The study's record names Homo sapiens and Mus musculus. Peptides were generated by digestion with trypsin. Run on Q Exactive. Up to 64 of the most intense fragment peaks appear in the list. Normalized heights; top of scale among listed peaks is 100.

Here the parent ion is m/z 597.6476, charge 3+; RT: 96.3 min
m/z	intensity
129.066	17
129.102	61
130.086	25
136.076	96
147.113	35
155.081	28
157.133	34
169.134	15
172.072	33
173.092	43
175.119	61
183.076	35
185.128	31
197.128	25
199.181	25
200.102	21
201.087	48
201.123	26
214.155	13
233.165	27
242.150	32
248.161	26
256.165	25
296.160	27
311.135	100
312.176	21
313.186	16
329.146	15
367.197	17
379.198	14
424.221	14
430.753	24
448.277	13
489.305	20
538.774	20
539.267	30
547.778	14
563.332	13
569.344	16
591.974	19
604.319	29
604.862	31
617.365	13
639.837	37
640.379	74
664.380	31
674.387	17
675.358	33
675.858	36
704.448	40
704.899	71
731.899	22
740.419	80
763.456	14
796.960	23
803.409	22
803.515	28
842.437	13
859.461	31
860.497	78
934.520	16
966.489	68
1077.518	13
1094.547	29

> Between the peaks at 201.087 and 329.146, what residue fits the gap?
The gap amounts to 128.059; the matching residue is glutamine (Q) at residue mass 128.059.

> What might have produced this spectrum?
EAQLAALQYEEEKIR
Estimated confidence: very high, 99%

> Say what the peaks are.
{"136.076": "imm(Y)", "173.092": "a2", "175.119": "y1", "183.076": "b2-H2O", "201.087": "b2", "256.165": "int LAA", "311.135": "b3-H2O", "313.186": "int AQL", "329.146": "b3", "424.221": "b4-H2O", "538.774": "y8-H2O++", "539.267": "y8-NH3++", "547.778": "y8++", "591.974": "precursor-NH3+++", "604.319": "y9++", "639.837": "y10++", "674.387": "y5", "675.358": "y11++", "675.858": "y11++ iso1", "731.899": "y12++", "966.489": "y7", "1077.518": "y8-NH3", "1094.547": "y8"}